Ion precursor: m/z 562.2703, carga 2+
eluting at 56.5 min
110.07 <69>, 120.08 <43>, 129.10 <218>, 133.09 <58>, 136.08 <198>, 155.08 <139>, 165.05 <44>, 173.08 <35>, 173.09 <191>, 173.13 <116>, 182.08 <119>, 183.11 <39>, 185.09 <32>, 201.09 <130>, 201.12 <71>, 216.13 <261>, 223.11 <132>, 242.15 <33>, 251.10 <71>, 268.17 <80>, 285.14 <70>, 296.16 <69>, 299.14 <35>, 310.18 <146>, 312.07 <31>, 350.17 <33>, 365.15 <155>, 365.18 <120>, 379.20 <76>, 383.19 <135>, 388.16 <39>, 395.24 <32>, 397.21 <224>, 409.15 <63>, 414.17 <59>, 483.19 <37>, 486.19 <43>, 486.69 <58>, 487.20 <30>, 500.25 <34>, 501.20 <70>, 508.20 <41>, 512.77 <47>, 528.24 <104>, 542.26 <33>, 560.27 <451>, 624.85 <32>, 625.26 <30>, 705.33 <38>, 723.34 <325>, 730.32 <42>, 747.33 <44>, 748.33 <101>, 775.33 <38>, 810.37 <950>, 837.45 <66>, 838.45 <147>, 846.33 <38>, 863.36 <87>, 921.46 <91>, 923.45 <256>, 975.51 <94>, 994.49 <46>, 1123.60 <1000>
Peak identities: y1 +Y = 182.08, y2 +K = 310.18, y3 +S = 397.21, y4 +Y = 560.27, y5 +Y = 723.34, y6 +S = 810.37, y7 +I = 923.45, y8 +A = 994.49, b2 +EA = 201.09, y3-H2O = 379.20, y4-H2O = 542.26, y5-H2O = 705.33, b3-H2O = 296.16, b4-H2O = 383.19, a2 = 173.09, int. IS-CO = 173.13, int. IS-H2O = 183.11, int. IS = 201.12, int. SK = 216.13, int. SY-CO = 223.11, int. SY = 251.10, int. SYY = 414.17, int. SYYS = 501.20, Y immonium = 136.08
Likeliest peptide: EAISYYSKY, very high, 99%
Monoisotopic mass: 1122.5233 Da | Explained intensity: 54% | Backbone bonds with an ion: 8 of 8 | Protein match: Trafficking protein particle complex subunit 9 (TRAPPC9, Q96Q05) | Location: 329-337 | Order not fixed by the main ion series: none

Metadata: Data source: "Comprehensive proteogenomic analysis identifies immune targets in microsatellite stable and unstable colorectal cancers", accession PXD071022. Source organism: Homo sapiens. Sample conditions: material: primary tumor tissue (colon); clinical group: colorectal adenocarcinoma; extract: HLA class I peptides (W6/32 immunoprecipitation). No protease step here; the peptides were measured undigested. Acquired on Orbitrap Ascend.